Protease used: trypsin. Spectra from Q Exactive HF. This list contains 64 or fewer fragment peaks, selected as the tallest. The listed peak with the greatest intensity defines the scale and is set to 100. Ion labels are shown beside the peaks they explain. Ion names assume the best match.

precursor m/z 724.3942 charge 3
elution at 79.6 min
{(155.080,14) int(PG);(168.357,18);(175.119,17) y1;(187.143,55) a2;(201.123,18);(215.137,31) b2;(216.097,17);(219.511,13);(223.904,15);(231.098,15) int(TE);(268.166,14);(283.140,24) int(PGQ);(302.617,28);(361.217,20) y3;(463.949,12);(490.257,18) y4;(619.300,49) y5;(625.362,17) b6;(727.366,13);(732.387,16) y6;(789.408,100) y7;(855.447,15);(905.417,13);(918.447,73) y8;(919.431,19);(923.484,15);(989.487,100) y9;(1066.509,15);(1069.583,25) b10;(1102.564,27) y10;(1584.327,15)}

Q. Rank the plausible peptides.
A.
- TIKPGQTLTEIAEGIEESVR | highly likely

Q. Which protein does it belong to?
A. Methionine aminopeptidase 2 (ASPBRDRAFT_66336, A0A1L9UIE1), residues 148 to 167.